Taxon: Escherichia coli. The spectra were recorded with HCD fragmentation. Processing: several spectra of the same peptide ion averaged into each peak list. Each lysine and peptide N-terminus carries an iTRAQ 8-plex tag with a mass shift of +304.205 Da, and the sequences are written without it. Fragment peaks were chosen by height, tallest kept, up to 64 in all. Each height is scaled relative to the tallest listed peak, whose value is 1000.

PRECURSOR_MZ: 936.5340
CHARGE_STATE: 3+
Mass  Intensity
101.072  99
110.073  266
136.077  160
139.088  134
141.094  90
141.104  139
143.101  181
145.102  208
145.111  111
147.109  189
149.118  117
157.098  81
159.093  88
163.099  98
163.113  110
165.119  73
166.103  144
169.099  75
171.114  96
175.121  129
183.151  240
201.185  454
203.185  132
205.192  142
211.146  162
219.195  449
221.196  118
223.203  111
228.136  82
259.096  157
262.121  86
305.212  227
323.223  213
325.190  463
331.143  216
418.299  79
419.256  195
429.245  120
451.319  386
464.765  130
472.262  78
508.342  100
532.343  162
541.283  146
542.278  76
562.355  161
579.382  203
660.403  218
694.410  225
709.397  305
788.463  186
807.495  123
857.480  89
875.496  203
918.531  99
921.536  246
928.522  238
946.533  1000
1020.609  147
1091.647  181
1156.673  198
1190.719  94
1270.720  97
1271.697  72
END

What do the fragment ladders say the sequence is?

The precursor m/z of 936.5340 at charge 3+ translates to a neutral mass of 2806.580 Da.

Start at 19.018 (water plus a proton) and follow the y series from the C-terminus:
y1 451.319: +432.301 = K(+304.21)
y2 579.382: +128.063 = Q
y3 694.410: +115.028 = D
y4 807.495: +113.085 = L/I
y5 921.536: +114.041 = N
y6 1020.609: +99.073 = V
y7 1091.647: +71.038 = A
y8 1190.719: +99.072 = V
Intact peptide (MH+) less the final y ion: 1616.87 = an open gap

b ladder (N-terminus first), start = proton (1.007):
b1 419.256: +418.249 = N with the terminal +304.21
b2 532.343: +113.087 = L/I
b3 660.403: +128.060 = Q
b4 788.463: +128.060 = Q
b5 875.496: +87.033 = S
b6 946.533: +71.037 = A
b8 1156.673: +210.140 = a gap that may be L/I + P (this step gives no order)
b9 1270.720: +114.047 = N

Across the two ladders, b 1270.720 to the complement of y 1190.719: 347.16 = an open gap

That gives NLQQSA{210.140}N{347.16}VAVNLDQK; these steps do not settle the rest. Any L could be I.

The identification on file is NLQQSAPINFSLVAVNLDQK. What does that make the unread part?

- PI: calculated 210.137, observed 210.140
- FSL: calculated 347.185, observed 347.16
Total: 2806.580 Da calculated, 2806.580 Da from the precursor.

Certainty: confident
Fragment matches:
m/z 101.07: imm. Q
m/z 305.21: cleaved tag
m/z 325.19: internal PIN
m/z 419.26: b1
m/z 451.32: y1
m/z 472.26: internal PINF
m/z 532.34: b2
m/z 562.36: y2-17
m/z 579.38: y2
m/z 660.40: b3
m/z 694.41: y3
m/z 788.46: b4
m/z 807.50: y4
m/z 857.48: b5-18
m/z 875.50: b5
m/z 918.53: a6
m/z 921.54: y5
m/z 928.52: b6-18
m/z 946.53: b6
m/z 1020.61: y6
m/z 1091.65: y7
m/z 1156.67: b8
m/z 1190.72: y8
m/z 1270.72: b9